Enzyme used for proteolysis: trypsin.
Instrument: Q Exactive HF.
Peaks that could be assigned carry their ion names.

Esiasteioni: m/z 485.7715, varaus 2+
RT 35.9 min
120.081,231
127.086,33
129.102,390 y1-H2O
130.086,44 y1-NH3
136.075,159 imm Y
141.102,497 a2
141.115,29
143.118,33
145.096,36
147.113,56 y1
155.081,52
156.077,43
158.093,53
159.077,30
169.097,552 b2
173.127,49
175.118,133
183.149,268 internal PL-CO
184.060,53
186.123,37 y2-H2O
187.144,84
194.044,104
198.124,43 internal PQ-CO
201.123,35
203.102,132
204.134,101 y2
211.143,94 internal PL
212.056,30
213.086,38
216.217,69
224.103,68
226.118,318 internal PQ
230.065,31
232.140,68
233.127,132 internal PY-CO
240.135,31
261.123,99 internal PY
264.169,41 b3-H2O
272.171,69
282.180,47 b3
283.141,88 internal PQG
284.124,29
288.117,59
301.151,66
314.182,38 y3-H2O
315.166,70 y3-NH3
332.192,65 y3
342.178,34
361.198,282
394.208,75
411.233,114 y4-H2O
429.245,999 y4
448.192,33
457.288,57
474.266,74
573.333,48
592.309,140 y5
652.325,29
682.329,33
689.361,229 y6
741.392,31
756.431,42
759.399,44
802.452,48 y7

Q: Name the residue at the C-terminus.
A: Lysine, i.e. K.

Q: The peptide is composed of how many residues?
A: Residue count: 9.

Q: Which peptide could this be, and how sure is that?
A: APLPYPQGK (99%)

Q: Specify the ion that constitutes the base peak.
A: The ion y4 accounts for m/z 429.245: the last 4 residues (PQGK), charge 1+.